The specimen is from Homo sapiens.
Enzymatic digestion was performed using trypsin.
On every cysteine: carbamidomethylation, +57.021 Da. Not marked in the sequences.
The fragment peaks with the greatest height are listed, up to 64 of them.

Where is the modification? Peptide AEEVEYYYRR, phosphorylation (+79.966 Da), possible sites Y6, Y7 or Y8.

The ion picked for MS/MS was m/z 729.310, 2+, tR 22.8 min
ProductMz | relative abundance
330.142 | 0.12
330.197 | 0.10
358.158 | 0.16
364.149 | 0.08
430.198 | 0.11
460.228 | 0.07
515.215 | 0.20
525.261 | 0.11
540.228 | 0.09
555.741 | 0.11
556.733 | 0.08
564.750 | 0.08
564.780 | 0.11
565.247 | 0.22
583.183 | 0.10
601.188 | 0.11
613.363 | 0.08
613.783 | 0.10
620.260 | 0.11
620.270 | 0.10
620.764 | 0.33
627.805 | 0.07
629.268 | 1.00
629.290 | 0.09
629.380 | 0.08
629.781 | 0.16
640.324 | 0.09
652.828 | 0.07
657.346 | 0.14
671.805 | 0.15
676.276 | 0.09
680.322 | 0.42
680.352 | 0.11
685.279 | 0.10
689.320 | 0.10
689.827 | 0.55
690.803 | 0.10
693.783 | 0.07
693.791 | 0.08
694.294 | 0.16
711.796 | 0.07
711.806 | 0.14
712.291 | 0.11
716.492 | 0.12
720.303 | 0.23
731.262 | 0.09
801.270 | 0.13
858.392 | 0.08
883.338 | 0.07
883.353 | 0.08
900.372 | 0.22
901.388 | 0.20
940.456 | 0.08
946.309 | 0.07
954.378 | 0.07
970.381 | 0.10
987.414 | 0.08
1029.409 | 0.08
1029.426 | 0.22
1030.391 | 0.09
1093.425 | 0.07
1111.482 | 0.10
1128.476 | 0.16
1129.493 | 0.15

The assignment to Y6 agrees with y4 at 657.346 and b6 at 801.270, while the assignment to Y7 does not. Compatible with y4 at 657.346 and b6 at 801.270: Y6. Not compatible: Y8. Y6 is the site: AEEVEY[+79.9663]YYRR.

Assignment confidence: secure, 98%
Interpreted peaks:
y8²⁺	629.268
prec-H3PO4²⁺	680.322
y8-NH3²⁺	620.764
prec-H2O²⁺	720.303
y5	900.372
y6	1029.426
y6²⁺	515.215
y7	1128.476
int EEV	358.158
y4	657.346
b6	801.270
y8-H2O²⁺	620.260
int EVEY[+79.9663]	601.188
y7-H2O²⁺	555.741
y7-NH3	1111.482
y9-NH3²⁺	685.279
y4-NH3	640.324
b5-H2O	540.228
y7²⁺	564.750
y9²⁺	693.791
y5-NH3	883.353
b7-H2O	946.309